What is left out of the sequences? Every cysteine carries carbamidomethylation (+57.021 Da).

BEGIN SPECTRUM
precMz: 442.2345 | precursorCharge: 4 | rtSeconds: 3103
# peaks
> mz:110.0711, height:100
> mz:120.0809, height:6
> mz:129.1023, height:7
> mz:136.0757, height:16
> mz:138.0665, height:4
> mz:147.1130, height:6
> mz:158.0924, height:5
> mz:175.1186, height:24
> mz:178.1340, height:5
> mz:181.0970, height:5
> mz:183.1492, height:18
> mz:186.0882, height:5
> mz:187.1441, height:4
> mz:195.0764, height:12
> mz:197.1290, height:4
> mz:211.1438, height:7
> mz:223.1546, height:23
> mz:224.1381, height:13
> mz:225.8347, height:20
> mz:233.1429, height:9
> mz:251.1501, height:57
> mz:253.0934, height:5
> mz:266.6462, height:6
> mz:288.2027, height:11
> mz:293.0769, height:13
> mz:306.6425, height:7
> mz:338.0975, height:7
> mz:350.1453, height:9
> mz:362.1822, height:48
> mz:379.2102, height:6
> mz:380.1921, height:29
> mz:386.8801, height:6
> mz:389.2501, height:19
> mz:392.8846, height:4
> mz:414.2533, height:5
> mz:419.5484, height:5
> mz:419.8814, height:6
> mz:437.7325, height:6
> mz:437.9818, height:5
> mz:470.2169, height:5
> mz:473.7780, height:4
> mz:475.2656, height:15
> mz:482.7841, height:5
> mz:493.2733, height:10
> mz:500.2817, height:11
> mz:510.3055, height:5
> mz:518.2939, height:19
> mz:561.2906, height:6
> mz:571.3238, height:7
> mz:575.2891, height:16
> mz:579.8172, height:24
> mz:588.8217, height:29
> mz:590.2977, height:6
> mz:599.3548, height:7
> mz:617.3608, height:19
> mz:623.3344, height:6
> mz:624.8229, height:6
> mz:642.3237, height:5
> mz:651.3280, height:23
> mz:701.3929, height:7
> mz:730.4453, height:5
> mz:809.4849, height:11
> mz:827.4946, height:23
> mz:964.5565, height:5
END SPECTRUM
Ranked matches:
* HLEIN[Ammonia-loss]PDHPIVETLR (confidence 0.90)
Error: -4.0 ppm | Matched intensity: 74% | Taxon: Homo sapiens | Neutral mass: 1764.909 Da | Residues whose order the peaks leave open: H1-L2, P6-D7
Peak assignments: 175.1186 [y1], 288.2027 [y2], 389.2501 [y3], 518.2939 [y4], 617.3608 [y5], 730.4453 [y6], 827.4946 [y7], 414.2533 [y7++], 964.5565 [y8], 482.7841 [y8++], 588.8217 [y10++], 392.8846 [y10+++], 251.1501 [b2], 380.1921 [b3], 493.2733 [b4], 590.2977 [b5], 470.2169 [b8++], 575.2891 [b10++], 624.8229 [b11++], 158.0924 [y1-NH3], 500.2817 [y4-H2O], 599.3548 [y5-H2O], 809.4849 [y7-H2O], 473.7780 [y8-H2O++], 579.8172 [y10-H2O++], 233.1429 [b2-H2O], 362.1822 [b3-H2O], 475.2656 [b4-H2O], 223.1546 [a2], 437.7325 [p-H2O++++], 437.9818 [p-NH3++++], 183.1492 [internal PI-CO], 195.0764 [internal N[Ammonia-loss]P], 211.1438 [internal PI], 253.0934 [internal DH], 350.1453 [internal PDH], 110.0711 [imm H]

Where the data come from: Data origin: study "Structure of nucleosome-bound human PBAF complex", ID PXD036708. Sample from Homo sapiens. Recorded for this sample: strain: Expi293F; material: purified recombinant PBAF complex bound to acetylated nucleosome; treatment: DSS cross-linking with ADP-BeF3. Digestion: trypsin. Spectra were acquired by HCD fragmentation; the instrument was Q Exactive.